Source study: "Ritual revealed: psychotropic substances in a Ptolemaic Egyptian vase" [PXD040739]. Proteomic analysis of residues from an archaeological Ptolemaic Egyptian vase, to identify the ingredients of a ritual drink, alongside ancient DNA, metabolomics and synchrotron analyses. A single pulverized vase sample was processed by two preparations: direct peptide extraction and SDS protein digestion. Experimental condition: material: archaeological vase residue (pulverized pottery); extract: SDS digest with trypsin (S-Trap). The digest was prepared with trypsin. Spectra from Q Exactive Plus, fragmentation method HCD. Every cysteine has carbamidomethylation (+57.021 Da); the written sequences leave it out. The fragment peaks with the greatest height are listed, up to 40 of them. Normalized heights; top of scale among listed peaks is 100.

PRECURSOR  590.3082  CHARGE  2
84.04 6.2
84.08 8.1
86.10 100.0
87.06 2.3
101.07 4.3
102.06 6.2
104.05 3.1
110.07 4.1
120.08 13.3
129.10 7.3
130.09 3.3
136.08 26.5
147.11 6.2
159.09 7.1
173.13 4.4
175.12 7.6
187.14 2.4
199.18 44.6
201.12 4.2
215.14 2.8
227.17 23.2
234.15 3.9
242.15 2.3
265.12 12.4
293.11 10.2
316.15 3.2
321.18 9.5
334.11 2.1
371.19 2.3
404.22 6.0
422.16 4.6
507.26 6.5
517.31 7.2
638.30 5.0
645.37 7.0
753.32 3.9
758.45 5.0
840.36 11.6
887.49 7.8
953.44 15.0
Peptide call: LLLSDMWSSK
Confidence: probable, 90%
Also possible: none found
Modified residues: none; Molecular formula: C53H86N12O16S; Error: +1.1 ppm; Precursor neutral mass: 1178.602 Da; Order taken from the database: none
Annotation: [(86.10, "Imm-L/I"), (199.18, "a2+"), (227.17, "b2+"), (953.44, "y8+"), (840.36, "y7+"), (321.18, "y3+"), (84.08, "Imm-K-NH3"), (129.10, "y1-H2O+"), (159.09, "Imm-W"), (507.26, "y4+"), (147.11, "y1+"), (638.30, "y5+"), (173.13, "internal-LS-CO"), (201.12, "internal-LS"), (234.15, "y2+"), (753.32, "y6+"), (130.09, "y1-NH3+"), (316.15, "internal-LSD"), (104.05, "Imm-M"), (334.11, "internal-SDM")]